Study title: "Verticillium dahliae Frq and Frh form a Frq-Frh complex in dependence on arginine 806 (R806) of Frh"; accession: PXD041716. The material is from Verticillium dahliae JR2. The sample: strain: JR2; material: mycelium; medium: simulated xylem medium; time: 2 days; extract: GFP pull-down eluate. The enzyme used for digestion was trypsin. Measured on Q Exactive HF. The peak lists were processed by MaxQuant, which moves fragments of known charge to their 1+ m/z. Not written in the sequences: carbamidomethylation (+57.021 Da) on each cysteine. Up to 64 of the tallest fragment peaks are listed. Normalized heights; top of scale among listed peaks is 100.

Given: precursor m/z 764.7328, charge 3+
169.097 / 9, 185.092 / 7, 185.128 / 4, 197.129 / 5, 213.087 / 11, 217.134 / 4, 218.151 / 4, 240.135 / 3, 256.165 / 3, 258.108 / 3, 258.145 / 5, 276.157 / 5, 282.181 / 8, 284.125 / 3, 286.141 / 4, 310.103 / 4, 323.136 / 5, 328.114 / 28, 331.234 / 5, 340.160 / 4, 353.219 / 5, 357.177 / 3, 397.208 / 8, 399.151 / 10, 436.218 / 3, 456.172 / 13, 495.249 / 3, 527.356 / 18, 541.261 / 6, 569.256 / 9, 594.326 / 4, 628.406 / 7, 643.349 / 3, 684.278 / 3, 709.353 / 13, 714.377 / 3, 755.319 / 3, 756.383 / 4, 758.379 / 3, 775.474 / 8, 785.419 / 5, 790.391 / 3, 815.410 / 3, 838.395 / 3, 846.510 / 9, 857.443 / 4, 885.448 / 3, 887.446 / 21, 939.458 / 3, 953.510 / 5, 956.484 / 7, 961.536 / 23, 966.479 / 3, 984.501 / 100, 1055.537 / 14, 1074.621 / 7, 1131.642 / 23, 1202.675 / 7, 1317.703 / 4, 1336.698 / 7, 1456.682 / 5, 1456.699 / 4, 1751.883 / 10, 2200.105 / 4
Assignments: {"276.157": "y2 +EK", "790.391": "y7", "887.446": "y8 +P", "984.501": "y9 +P", "1055.537": "y10 +A", "1336.698": "y13 +PAL", "340.160": "b4", "885.448": "b9", "956.484": "b10 +A", "258.145": "y2-H2O", "323.136": "b4-NH3", "436.218": "b5-NH3", "939.458": "b10-NH3", "240.135": "internal AAP", "256.165": "internal ALA", "282.181": "internal PAL", "353.219": "internal APAL", "397.208": "internal PALD", "594.326": "internal PPTAQV", "643.349": "internal PALDFV"}
Rank 1: GNPALDFVAAPALAPPTAQVDEK (prob. 90%)
PTMs: none | Elemental formula: C103H162N26O33 | Calculated monoisotopic mass: 2291.1798 Da | Explained intensity: 40% | Bonds covered: 8 of 22 | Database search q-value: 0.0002 | Termini: one end was not made by the enzyme | Order taken from the database: G1-A4, L5-A9, P11-L13, T17-D21, E22-K23